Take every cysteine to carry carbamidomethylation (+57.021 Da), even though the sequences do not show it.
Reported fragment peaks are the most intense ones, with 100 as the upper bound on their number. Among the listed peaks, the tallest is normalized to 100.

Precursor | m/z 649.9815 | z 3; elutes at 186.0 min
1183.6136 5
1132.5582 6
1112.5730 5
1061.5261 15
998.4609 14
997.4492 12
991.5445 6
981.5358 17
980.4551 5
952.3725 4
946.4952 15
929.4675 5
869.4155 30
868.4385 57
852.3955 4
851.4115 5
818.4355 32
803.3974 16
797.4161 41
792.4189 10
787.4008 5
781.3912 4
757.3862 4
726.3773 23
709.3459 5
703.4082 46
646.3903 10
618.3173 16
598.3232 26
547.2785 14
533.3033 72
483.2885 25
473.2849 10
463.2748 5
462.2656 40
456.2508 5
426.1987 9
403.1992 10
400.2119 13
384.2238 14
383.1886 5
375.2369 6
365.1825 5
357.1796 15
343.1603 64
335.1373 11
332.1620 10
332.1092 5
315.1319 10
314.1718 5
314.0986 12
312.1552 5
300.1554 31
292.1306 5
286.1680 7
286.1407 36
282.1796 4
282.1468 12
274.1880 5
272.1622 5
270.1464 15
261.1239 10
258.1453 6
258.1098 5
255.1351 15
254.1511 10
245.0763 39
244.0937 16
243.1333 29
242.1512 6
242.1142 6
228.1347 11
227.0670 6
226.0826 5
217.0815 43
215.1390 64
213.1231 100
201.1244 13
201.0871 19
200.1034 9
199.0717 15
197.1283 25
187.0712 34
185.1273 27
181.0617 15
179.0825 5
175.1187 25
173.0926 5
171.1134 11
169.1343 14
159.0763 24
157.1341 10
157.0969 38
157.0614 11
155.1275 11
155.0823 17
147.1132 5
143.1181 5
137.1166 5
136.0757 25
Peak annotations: [(175.1187, "y1"), (274.1880, "y2"), (375.2369, "y3"), (462.2656, "y4"), (533.3033, "y5"), (646.3903, "y6"), (703.4082, "y7"), (818.4355, "y8"), (946.4952, "y9"), (1061.5261, "y10"), (1132.5582, "y11"), (803.3974, "y16++"), (157.0969, "b1"), (286.1407, "b2"), (343.1603, "b3"), (456.2508, "b4"), (929.4675, "y9-NH3"), (258.1453, "a2"), (228.1347, "int(GLG)"), (242.1512, "int(GLA)"), (254.1511, "int(LAS-H2O)"), (272.1622, "int(LAS)"), (282.1468, "int(EGL-H2O)"), (300.1554, "int(EGL)"), (315.1319, "int(ADQ)"), (357.1796, "int(EGLG)")]
Candidate peptides:
#1 [Carbamyl]-LEGLGSSEADQDGLASTVR - 99%
Modifications: carbamylation on the N-terminus | Formula: C78H130N24O34 | Monoisotopic mass: 1946.9181 Da | Backbone bonds with an ion: 15 of 18 | From protein: Cytoskeleton-associated protein 4 (CKAP4, Q07065) | Position in protein: 455-473 | Neutral mass: 1946.923 Da | Order not shown by the fragments: G5-E8

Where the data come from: The biological material was derived from Homo sapiens. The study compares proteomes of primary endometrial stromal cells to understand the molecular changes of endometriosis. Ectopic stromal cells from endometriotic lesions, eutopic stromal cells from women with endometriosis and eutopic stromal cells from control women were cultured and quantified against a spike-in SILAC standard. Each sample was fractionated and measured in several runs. Sample conditions: material: eutopic endometrial stromal cells; method: SILAC spike-in standard, Q Exactive LC-MS/MS. Digest: trypsin. Fragmentation | HCD.